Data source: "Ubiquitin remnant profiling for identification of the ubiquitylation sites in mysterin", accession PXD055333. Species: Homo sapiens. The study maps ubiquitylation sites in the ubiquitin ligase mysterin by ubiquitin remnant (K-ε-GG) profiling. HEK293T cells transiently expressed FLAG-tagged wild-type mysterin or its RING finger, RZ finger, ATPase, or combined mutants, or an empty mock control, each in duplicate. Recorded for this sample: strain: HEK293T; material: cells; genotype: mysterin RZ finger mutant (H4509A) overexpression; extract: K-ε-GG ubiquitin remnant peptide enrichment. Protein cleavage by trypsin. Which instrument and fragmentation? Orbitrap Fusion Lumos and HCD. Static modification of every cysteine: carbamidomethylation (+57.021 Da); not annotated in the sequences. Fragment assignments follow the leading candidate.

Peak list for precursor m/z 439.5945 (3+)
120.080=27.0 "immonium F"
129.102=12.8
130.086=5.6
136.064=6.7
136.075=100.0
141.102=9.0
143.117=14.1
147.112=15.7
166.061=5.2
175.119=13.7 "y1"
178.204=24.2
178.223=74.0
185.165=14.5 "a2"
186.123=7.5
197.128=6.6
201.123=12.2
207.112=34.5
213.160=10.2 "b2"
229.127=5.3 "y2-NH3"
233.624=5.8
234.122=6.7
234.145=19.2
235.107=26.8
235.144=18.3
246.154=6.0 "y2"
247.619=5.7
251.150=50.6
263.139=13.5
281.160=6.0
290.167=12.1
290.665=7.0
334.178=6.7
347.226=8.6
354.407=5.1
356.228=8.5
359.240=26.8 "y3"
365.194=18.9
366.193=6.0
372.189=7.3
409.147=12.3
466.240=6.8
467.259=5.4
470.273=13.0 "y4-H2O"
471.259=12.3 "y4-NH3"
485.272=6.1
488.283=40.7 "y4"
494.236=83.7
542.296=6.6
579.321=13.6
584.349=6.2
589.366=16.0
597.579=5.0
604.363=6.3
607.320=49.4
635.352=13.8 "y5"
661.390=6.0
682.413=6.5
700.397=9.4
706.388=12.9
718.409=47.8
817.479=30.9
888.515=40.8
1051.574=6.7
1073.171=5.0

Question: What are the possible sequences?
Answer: LVK[GG]NLFELAR
Chance of being right: 99%

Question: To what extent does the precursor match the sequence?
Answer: Computed m/z 439.5943, giving +0.3 ppm error.

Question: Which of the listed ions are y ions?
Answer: y1, y2, y3, y4 and y5.

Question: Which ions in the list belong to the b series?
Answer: b2.

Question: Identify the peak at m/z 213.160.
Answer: Peak m/z 213.160 -> b2: the first 2 residues (LV), charge 1+.